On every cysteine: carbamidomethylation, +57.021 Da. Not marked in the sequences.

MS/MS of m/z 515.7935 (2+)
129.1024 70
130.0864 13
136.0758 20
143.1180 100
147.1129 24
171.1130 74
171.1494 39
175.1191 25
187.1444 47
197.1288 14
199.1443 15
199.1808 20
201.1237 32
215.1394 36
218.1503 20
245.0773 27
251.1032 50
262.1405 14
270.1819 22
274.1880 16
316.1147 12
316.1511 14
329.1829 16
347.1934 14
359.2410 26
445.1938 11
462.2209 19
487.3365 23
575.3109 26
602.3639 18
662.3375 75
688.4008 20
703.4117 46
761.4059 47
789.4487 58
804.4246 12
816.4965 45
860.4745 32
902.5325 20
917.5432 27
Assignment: AVVVSLDEAK [confident, 99%]
Modified residues: none; Chemical formula: C45H79N11O16; Error: +1.8 ppm; Backbone bonds with an ion: 8 of 9; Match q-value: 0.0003; Protein match: 4-hydroxy-3-methylbut-2-enyl diphosphate reductase (ispH, Q8RI52); Position in protein: 528-537; Residues whose order the peaks leave open: A1-V2
Fragment ions: y1 at 147.1129, y2 at 218.1503, y3 at 347.1934, y4 at 462.2209, y5 at 575.3109, y6 at 662.3375, y7 at 761.4059, y8 at 860.4745, b2 at 171.1130, b3 at 270.1819, y1-18 at 129.1024, y1-17 at 130.0864, y2-17 at 201.1237, y3-18 at 329.1829, y4-17 at 445.1938, a2 at 143.1180, int. VV-28 at 171.1494, int. VV at 199.1443, int. DE at 245.0773, int. DEA at 316.1147, int. SLD at 316.1511

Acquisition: organism=Fusobacterium nucleatum subsp. nucleatum ATCC 23726. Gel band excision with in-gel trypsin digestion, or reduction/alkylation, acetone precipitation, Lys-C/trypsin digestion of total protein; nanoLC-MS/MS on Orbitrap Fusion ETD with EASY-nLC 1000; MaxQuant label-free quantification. Recorded for this sample: strain: ATCC 23726; material: cells; genome: NZ_CP028109.1. Digestion: trypsin. Fragmentation: HCD; instrument: Orbitrap Fusion.